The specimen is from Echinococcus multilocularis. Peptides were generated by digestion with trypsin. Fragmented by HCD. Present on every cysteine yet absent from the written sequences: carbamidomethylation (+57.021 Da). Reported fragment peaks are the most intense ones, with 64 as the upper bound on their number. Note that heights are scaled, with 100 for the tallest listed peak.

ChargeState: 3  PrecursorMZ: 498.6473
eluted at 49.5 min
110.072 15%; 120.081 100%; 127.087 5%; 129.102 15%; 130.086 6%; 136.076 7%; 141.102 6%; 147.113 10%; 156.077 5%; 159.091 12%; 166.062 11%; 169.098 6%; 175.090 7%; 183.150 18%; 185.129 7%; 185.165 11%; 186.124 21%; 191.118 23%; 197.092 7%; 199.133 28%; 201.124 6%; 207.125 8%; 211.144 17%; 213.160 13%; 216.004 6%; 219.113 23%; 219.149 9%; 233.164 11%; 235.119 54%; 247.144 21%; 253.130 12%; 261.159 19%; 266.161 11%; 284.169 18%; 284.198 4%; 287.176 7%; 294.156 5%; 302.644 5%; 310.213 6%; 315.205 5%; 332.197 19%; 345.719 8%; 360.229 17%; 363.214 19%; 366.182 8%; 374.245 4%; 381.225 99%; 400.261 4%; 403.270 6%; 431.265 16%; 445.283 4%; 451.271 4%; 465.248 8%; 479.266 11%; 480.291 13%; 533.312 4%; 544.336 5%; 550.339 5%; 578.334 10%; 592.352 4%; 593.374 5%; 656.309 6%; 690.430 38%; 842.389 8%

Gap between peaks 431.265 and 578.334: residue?
A difference of 147.069 is observed; it matches phenylalanine (F), residue mass 147.068.

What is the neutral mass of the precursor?
1492.920 Da, i.e. (m/z − 1.00728) × 3.

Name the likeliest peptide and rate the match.
FAIVFLLPLVPHK (99%)

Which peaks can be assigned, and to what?
imm F (120.081) | y3 (381.225) | internal PH (235.119) | y6 (690.430) | y3^2+ (191.118) | b2 (219.113) | internal VF (247.144) | b3 (332.197) | y3-H2O (363.214) | internal FL (261.159) | internal LP-CO (183.150) | y2 (284.169) | internal IVF (360.229) | internal LP (211.144) | b4 (431.265) | imm H (110.072) | y1-H2O (129.102) | y4 (480.291) | internal IV (213.160) | internal FL-CO (233.164) | y2-H2O (266.161) | internal IV-CO (185.165) | y1 (147.113) | b5 (578.334) | internal VF-CO (219.149) | y6^2+ (345.719) | internal PH-CO (207.125) | internal AI (185.129) | a4 (403.270) | y1-NH3 (130.086) | internal PLV (310.213) | a5 (550.339) | y5 (593.374) | internal AIV (284.198) | internal FLL (374.245)

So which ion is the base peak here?
The peak at m/z 120.081 belongs to imm F, i.e. the immonium ion of phenylalanine.

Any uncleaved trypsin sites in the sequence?
There are none.

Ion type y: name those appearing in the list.
y1, y2, y3, y4, y5 and y6.